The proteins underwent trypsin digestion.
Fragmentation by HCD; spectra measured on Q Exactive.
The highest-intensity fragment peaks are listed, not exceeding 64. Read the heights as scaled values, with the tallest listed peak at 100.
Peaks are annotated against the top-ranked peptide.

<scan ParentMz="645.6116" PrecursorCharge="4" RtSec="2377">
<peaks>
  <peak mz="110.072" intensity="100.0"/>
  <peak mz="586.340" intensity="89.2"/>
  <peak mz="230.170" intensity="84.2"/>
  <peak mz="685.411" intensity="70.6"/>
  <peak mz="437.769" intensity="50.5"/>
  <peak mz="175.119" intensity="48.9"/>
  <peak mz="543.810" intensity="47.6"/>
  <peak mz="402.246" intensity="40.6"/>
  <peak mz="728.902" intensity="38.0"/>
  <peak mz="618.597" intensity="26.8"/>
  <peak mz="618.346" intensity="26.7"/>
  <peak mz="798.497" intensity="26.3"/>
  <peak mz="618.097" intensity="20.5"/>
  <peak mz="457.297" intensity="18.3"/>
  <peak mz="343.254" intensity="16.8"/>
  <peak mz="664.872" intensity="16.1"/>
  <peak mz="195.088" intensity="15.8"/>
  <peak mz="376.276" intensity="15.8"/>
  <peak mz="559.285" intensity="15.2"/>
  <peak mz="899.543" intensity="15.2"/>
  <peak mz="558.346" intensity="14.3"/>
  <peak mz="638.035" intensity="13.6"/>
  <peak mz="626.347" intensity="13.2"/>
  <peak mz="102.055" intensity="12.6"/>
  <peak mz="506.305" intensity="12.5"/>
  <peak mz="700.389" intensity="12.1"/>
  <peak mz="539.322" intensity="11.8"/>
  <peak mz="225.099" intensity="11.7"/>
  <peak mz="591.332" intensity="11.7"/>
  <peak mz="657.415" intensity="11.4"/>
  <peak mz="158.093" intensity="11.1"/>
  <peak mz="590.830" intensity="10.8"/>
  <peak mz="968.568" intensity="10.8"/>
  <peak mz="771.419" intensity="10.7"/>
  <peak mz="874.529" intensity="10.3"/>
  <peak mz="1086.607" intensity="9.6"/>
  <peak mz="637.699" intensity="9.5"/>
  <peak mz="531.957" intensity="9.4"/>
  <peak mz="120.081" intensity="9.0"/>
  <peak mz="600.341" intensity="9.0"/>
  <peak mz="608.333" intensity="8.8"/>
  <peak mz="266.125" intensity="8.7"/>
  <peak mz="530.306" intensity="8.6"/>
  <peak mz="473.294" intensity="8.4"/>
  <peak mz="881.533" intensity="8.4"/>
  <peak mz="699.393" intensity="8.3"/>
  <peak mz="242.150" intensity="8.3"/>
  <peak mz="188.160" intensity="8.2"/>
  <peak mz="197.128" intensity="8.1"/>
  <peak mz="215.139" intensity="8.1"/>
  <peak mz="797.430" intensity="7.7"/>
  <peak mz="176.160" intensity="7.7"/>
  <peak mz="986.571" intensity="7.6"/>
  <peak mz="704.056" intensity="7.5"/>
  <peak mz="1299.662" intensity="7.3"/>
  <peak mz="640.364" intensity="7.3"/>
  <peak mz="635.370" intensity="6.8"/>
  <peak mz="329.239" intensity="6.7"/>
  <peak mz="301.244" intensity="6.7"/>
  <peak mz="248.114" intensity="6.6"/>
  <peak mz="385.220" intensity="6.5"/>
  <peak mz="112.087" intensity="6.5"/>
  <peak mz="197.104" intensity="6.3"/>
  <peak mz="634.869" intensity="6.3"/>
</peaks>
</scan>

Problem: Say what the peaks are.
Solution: 175.119 y1+, 402.246 y3+, 874.529 y5+, 437.769 y5++, 1086.607 y7+, 543.810 y7++, 608.333 y8++, 664.872 y9++, 700.389 y10++, 728.902 y11++, 797.430 y12++, 531.957 y12+++, 343.254 b1+, 457.297 b2+, 586.340 b3+, 685.411 b4+, 798.497 b5+, 899.543 b6+, 986.571 b7+, 590.830 b9++, 626.347 b10++, 158.093 y1-NH3+, 385.220 y3-NH3+, 881.533 b6-H2O+, 968.568 b7-H2O+, 558.346 a3+, 657.415 a4+, 195.088 int(HG), 197.104 int(SH-CO), 197.128 int(IT-H2O), 215.139 int(IT), 225.099 int(SH), 242.150 int(GAI), 266.125 int(HGA), 473.294 int(DK(+229.16)), 699.393 int(EPDK(+229.16)), 102.055 imm E, 110.072 imm H, 112.087 imm R-NH3, 230.170 tag ion, 591.332 b9++ 13C

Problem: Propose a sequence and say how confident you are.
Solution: (+229.16)-LNEVITSHGAIEPDK(+229.16)DNIR, 99%

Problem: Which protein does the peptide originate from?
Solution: Glycylpeptide N-tetradecanoyltransferase 2 (Nmt2, O70311), residues 161 to 179.